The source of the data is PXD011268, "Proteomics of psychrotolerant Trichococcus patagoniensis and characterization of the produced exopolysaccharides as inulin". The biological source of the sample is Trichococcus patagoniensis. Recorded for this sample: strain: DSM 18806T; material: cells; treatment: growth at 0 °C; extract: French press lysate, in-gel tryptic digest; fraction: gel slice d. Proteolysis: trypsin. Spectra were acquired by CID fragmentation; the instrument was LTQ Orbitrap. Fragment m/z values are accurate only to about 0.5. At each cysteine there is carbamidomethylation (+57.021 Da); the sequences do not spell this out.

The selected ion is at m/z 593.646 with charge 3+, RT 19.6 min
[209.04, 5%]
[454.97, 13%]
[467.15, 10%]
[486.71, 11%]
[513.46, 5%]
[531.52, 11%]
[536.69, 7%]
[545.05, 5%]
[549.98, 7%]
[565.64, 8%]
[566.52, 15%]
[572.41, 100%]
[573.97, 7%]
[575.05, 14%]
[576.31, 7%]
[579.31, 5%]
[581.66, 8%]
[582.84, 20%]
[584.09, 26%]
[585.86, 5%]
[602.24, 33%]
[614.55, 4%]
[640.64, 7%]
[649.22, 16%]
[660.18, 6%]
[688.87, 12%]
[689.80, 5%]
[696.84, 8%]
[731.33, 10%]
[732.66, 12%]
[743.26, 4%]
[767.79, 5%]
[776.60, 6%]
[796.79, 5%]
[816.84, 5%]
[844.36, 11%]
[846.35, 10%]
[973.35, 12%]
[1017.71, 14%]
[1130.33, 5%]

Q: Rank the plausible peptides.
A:
1. ARGVEFGEGNIVKQM[Oxidation]K, confident, 99%

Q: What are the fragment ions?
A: {"y5": 649.22, "y8++": 467.15, "y9++": 531.52, "y14++": 776.60, "b6": 660.18, "b8": 846.35, "b11": 1130.33, "b11++": 565.64, "b14++": 743.26, "b15++": 816.84, "b15+++": 545.05}

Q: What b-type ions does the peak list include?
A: b6, b8, b11, b14 and b15.

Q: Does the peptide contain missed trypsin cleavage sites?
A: Cleavage was missed after R2 and K13, for a total of 2.